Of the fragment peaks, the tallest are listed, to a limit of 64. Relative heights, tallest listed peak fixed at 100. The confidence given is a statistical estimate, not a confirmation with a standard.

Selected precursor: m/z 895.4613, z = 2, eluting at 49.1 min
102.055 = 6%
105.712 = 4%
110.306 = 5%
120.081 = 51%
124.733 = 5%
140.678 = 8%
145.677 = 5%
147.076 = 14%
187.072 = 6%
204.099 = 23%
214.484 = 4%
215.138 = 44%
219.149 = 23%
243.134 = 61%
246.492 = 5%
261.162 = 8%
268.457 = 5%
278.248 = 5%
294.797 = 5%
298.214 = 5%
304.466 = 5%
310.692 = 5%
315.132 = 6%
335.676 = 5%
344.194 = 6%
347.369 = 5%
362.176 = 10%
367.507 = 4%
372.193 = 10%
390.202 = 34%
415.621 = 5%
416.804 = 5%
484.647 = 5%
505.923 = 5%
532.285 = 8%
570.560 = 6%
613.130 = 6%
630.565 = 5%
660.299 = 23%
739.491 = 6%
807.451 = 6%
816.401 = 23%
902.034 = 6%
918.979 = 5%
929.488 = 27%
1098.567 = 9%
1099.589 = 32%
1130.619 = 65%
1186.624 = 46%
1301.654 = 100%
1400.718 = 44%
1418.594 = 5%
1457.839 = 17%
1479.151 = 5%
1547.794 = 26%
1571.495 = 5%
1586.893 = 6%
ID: ELFVDSGLLRPMVEGQ [0.99]
Modifications: none
Formula: C79H128N20O25S
Calculated mass: 1788.9080 Da
Precursor error: +0.0 ppm
Share of listed intensity explained: 72%
Bond coverage: 10 of 15
From protein: Thyroglobulin (TG, P01266)
Measured neutral mass: 1788.908 Da
Annotated peaks:
mz,ion
102.055,a1
120.081,immonium F
147.076,y1
187.072,y2-NH3
204.099,y2
215.138,a2
243.134,b2
315.132,y3-H2O
372.193,b3-H2O
390.202,b3
660.299,y6
816.401,y7
929.488,y8
1099.589,y10
1130.619,b10
1186.624,y11
1301.654,y12
1400.718,y13
1547.794,y14

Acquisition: The biological source of the sample is Homo sapiens. Note that fragmentation was by HCD.